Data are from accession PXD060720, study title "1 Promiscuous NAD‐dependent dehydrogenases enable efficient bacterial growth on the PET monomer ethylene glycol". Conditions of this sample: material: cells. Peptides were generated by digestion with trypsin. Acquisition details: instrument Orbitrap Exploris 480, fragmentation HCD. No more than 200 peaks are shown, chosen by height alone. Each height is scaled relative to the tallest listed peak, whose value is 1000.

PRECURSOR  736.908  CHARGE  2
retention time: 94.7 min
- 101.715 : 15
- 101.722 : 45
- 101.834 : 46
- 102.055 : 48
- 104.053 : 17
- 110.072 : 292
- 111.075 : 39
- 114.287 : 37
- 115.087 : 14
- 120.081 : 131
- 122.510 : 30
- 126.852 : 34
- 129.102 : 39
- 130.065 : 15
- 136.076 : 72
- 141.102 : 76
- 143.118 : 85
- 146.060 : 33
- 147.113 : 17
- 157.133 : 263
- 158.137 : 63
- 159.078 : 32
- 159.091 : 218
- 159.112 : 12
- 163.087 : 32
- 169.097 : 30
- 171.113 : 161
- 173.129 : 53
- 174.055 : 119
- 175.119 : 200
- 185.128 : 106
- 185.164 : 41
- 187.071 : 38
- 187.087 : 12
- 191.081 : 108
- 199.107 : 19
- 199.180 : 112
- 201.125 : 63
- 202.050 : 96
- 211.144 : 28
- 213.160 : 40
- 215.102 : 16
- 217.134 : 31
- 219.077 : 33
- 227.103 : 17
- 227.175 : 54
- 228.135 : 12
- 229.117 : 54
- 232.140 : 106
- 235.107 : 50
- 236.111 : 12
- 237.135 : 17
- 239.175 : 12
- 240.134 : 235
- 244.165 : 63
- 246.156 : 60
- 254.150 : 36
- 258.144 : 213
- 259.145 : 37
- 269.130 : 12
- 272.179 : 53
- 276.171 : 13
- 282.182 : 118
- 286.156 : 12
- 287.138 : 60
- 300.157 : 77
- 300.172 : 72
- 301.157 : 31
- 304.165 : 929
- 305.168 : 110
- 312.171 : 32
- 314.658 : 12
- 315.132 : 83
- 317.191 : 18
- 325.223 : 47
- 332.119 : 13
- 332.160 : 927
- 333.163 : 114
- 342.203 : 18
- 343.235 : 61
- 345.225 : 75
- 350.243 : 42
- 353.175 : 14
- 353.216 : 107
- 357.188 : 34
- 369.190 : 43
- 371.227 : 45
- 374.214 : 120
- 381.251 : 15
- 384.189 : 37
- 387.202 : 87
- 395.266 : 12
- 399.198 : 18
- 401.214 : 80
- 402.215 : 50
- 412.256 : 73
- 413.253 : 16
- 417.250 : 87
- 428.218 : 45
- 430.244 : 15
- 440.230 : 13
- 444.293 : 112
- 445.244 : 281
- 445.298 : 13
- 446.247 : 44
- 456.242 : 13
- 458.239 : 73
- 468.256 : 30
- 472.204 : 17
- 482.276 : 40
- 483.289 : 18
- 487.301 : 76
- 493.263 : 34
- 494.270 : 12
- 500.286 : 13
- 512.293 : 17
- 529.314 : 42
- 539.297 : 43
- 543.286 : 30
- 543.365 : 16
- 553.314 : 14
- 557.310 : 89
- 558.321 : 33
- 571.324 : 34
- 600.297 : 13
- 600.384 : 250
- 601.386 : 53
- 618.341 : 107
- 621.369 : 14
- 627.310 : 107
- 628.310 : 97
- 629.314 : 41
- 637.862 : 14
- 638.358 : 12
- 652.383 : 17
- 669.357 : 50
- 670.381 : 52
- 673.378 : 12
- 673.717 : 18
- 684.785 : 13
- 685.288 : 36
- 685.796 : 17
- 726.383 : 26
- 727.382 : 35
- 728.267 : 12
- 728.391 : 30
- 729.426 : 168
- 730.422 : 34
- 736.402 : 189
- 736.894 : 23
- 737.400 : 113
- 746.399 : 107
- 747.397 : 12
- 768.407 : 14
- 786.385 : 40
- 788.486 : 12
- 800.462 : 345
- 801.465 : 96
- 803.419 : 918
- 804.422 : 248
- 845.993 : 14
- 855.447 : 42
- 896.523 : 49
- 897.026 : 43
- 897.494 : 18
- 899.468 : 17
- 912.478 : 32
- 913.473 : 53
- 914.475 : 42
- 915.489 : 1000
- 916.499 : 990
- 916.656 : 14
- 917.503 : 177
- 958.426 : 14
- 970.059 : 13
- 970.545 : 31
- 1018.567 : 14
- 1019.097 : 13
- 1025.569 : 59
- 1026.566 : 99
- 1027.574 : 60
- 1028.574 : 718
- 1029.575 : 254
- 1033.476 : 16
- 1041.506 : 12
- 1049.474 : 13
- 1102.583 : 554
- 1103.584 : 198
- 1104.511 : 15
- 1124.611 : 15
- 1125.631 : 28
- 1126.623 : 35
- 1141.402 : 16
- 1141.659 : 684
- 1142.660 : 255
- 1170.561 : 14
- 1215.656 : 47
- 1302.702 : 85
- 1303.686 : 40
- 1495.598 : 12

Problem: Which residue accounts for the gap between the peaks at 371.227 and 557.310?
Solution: The gap is 186.083, which matches tryptophan (W), residue mass 186.079.

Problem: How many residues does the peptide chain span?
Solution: The peptide has 14 residues.

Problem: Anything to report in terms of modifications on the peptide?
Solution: Nope.

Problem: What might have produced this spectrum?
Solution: VASLWLGQMLGAAR
ID confidence: 99%

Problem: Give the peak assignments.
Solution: {"104.05": "immonium M", "143.12": "a2", "159.09": "immonium W", "171.11": "b2", "175.12": "y1", "240.13": "b3-18", "246.16": "y2", "258.14": "b3", "317.19": "y3", "343.24": "a4", "353.22": "b4-18", "357.19": "y4-17", "369.19": "int. SLW-18", "371.23": "b4", "374.21": "y4", "387.20": "int. SLW", "413.25": "int. LWL", "458.24": "int. ASLW", "487.30": "y5", "500.29": "int. SLWL", "529.31": "a5", "539.30": "b5-18", "543.29": "y10-17^2", "557.31": "b5", "618.34": "y6", "652.38": "b6-18", "746.40": "y7", "747.40": "y7 iso1", "786.39": "y8-17", "803.42": "y8", "804.42": "y8 iso1", "899.47": "y9-17", "1102.58": "y10", "1103.58": "y10 iso1", "1215.66": "y11", "1302.70": "y12"}

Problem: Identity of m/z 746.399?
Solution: The identity of the m/z 746.399 peak is y7: the last 7 residues (QMLGAAR), charge 1+.

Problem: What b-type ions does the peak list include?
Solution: b2, b3, b4 and b5.

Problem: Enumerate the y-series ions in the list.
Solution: y1, y2, y3, y4, y5, y6, y7, y8, y10, y11 and y12.

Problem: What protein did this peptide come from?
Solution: 1-acyl-sn-glycerol-3-phosphate acyltransferase (Pden_2015, A1B3L3), residues 49 to 62.